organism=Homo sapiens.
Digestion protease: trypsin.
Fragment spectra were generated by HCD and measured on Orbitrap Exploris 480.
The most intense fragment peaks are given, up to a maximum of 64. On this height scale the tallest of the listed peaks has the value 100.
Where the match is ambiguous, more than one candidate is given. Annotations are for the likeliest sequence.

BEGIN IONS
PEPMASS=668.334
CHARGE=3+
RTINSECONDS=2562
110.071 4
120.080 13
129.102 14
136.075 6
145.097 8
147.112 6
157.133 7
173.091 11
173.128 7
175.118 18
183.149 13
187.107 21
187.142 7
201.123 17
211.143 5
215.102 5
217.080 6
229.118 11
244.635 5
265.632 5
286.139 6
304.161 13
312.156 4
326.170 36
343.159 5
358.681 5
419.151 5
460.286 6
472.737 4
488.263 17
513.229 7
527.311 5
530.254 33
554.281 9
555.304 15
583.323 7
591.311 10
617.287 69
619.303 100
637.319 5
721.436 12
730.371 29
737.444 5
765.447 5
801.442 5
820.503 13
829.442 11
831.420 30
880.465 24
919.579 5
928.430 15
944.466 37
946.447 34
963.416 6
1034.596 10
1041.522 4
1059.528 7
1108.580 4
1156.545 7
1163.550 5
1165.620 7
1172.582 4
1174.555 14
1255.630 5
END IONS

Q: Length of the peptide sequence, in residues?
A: The peptide has 17 residues.

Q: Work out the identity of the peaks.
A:
* 175.118 = y1 +R
* 304.161 = y2 +E
* 530.254 = y4 +PE
* 265.632 = y4²⁺
* 617.287 = y5 +S
* 730.371 = y6 +L
* 831.420 = y7 +T
* 946.447 = y8 +D
* 1059.528 = y9 +L
* 1174.555 = y10 +D
* 488.263 = b4
* 244.635 = b4²⁺
* 619.303 = b5 +M
* 358.681 = b6²⁺ +P
* 829.442 = b7 +I
* 944.466 = b8 +D
* 472.737 = b8²⁺
* 1172.582 = b10 +LD
* 637.319 = b11²⁺ +T
* 513.229 = y4-NH3
* 928.430 = y8-H2O
* 1041.522 = y9-H2O
* 1156.545 = y10-H2O
* 555.304 = b5-CH4SO
* 765.447 = b7-CH4SO
* 880.465 = b8-CH4SO
* 1108.580 = b10-CH4SO
* 591.311 = a5
* 801.442 = a7
* 173.128 = internal LS-CO
* 183.149 = internal PI-CO
* 201.123 = internal LS
* 211.143 = internal PI
* 217.080 = internal DT
* 229.118 = internal ID
* 326.170 = internal PID
* 554.281 = internal PIDLD

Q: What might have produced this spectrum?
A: RM[+15.9949]LAMPIDLDTLSPEER
Conf.: 0.98

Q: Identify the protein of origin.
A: Large ribosomal subunit protein mL55 (MRPL55, Q7Z7F7), residues 73 to 89.